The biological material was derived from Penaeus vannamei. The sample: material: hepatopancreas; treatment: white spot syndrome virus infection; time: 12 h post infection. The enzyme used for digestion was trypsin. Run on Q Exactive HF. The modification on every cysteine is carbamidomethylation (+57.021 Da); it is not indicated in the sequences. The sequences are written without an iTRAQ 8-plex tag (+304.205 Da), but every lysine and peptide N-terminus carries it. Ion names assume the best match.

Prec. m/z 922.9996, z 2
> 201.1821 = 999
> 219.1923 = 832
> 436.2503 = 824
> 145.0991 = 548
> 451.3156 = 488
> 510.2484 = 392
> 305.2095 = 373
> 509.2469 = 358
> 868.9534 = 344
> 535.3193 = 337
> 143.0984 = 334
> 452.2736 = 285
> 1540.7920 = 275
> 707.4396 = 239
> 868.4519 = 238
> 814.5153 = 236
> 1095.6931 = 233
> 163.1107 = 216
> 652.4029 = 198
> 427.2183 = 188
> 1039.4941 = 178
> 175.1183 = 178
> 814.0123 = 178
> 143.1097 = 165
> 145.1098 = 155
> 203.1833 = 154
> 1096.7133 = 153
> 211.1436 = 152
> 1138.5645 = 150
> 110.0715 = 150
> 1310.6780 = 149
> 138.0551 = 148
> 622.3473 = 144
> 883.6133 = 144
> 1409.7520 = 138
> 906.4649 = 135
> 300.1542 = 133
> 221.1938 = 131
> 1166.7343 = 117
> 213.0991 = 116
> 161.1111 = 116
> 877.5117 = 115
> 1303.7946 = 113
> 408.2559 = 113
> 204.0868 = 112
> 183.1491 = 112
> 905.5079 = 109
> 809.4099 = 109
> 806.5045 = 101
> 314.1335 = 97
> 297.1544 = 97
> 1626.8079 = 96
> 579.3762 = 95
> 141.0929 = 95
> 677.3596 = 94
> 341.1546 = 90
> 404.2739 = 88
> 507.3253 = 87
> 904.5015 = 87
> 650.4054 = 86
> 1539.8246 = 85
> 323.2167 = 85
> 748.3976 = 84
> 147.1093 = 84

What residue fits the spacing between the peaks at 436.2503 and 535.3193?
The match is valine (V): gap 99.0690, residue mass 99.0684.

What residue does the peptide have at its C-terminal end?
Lysine, K.

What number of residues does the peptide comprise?
13 residues long.

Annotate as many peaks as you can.
451.32 y1; 579.38 y2; 650.41 y3; 707.44 y4; 806.50 y5; 1310.68 y11; 1409.75 y12; 436.25 b1; 535.32 b2; 622.35 b3; 1039.49 b8; 1138.56 b9; 748.40 b5-H2O; 408.26 a1; 507.33 a2; 305.21 whole tag

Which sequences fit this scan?
MVSSGGSEVGAQK, confident, 99%

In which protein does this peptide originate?
Flotillin-1 (C7M84_012003, A0A423T0H6), residues 253 to 265.